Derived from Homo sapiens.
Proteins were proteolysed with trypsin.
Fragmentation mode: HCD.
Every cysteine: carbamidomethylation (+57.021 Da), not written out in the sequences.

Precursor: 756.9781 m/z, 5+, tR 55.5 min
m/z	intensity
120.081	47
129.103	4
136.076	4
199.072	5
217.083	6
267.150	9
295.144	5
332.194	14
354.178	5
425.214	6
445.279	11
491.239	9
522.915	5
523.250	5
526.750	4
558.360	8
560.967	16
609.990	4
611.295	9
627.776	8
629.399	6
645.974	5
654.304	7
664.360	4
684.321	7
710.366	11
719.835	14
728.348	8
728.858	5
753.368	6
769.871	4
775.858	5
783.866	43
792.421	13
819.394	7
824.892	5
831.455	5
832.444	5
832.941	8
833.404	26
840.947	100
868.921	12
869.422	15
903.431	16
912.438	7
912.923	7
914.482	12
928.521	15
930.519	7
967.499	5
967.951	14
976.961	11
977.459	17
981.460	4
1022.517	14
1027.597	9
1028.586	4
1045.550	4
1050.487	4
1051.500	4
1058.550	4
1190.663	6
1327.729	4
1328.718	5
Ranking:
- FFSDKETFHDIAQVASEFPGAQHYVGGNAALIGQK picked at isotope +1, probability 90%
Bond coverage: 19 of 34
Source protein: ADP-dependent glucokinase (ADPGK, Q9BRR6)
Ions assigned:
imm(F)	120.08
y(1)-H2O+	129.10
imm(Y)	136.08
internal-SE-H2O	199.07
internal-SE	217.08
a(2)+	267.15
b(2)+	295.14
y(3)+	332.19
a(3)+	354.18
y(4)+	445.28
internal-PGAQH	491.24
b(13)+++	522.92
b(13)+++ M+1	523.25
y(5)+	558.36
y(17)+++	560.97
y(18)+++	609.99
b(10)++	627.78
y(6)+	629.40
internal-PGAQHY	654.30
y(13)++	664.36
b(11)++	684.32
b(12)++	719.84
parent-NH3^5	753.37
b(13)++	783.87
y(16)++	792.42
b(14)-NH3++	824.89
y(17)-NH3++	832.44
y(17)-NH3++ M+1	832.94
b(14)++	833.40
y(17)++	840.95
b(15)++	868.92
b(15)++ M+1	869.42
b(16)-H2O++	903.43
b(16)++	912.44
y(18)++	914.48
y(10)+	928.52
b(17)-H2O++	967.95
b(17)++	976.96
b(17)++ M+1	977.46
y(20)++	1022.52
y(11)+	1027.60
b(18)++	1050.49
y(12)+	1190.66
y(13)+	1327.73